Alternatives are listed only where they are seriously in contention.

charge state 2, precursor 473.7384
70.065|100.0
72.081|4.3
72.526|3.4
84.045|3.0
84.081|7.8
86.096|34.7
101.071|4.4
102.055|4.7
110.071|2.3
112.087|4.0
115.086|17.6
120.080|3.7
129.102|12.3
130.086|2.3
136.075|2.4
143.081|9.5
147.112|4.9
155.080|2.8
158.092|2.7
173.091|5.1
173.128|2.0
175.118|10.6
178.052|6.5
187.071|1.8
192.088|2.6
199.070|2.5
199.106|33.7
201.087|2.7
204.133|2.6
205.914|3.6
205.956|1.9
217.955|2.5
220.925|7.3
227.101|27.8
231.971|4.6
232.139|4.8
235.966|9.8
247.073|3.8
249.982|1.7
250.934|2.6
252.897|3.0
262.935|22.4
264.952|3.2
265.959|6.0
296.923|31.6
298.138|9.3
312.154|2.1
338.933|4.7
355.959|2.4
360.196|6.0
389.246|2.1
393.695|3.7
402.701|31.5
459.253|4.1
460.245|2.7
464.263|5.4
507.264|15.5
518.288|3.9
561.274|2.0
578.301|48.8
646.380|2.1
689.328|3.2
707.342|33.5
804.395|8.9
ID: AAPEAFQGR (almost certain)
Chemical formula: C41H63N13O13 | Precursor error: -4.8 ppm | Matched intensity: 63% | Backbone bonds with an ion: 7 of 8 | Source protein: Putative Outer membrane lipoprotein Slp (NITMOv2_0556, A0A0K2G8S3) | Residues: 42-50 | Protein's organism: Nitrospira moscoviensis | Stretches of unproven order: none
Identified fragments: {"175.118": "y_1", "232.139": "y_2", "360.196": "y_3", "507.264": "y_4", "578.301": "y_5", "707.342": "y_6", "804.395": "y_7", "402.701": "y_7^2", "143.081": "b_2", "158.092": "y_1-17", "561.274": "y_5-17", "689.328": "y_6-18", "393.695": "y_7-18^2", "115.086": "a_2", "173.091": "internal EA-28", "199.106": "internal PE-28", "201.087": "internal EA", "227.101": "internal PE", "298.138": "internal APE", "70.065": "imm. P", "84.045": "imm. E-18", "101.071": "imm. Q", "102.055": "imm. E", "112.087": "imm. R-17", "120.080": "imm. F"}

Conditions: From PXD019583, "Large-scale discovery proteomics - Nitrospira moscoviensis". The biological material was derived from Nitrospira moscoviensis. Sample conditions: run type: fraction series; strain: M-1; genome: NZ_CP011801.1; material: cells; medium: NOB mineral salts medium with nitrite; setting: membrane bioreactor, steady state; extract: soluble protein fraction, high pH reversed-phase fractionated; fraction: high pH fraction 2. For digestion, trypsin was used. For these measurements the instrument was Q Exactive.